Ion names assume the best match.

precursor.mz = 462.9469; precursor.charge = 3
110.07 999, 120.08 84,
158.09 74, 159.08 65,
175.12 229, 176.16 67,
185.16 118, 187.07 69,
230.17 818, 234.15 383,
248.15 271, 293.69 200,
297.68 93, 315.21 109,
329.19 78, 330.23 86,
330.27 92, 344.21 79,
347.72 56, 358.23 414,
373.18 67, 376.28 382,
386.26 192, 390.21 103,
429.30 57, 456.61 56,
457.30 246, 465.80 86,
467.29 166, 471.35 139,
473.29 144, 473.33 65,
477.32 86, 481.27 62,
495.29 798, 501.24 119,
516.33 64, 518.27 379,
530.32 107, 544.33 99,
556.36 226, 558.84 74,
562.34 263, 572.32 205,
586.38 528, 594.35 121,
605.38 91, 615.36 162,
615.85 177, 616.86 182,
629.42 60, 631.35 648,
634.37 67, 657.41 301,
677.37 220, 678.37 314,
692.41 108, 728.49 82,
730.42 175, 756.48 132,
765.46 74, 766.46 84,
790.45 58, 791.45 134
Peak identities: 230.17: tag ion, 631.35: y5, 586.38: b3, 518.27: y4, 657.41: b4, 175.12: y1, 293.69: b3²⁺, 730.42: y6, 471.35: b2, 756.48: b5, 501.24: y4-NH3, 390.21: y3, 544.33: int K[TMT6plex]DA, 728.49: a5, 158.09: y1-NH3, 373.18: y3-NH3, 629.42: a4
Call: LK[TMT6plex]DAVIQNTR
Reliability: 0.99
Competing matches: n/a
Elemental formula: C57[13C]4H108N17[15N]O18 | Precursor error: -0.3 ppm | Share of listed intensity explained: 34% | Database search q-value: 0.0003 | Taxon: Mus musculus | Neutral mass: 1385.819 Da

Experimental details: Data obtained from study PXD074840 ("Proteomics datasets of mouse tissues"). The sample derives from Mus musculus. Sample conditions: strain: C57BL/6N; sex: male and female mixed in TMT set. Cleaved with trypsin. Spectra were acquired by HCD fragmentation; the instrument was Orbitrap Exploris 240.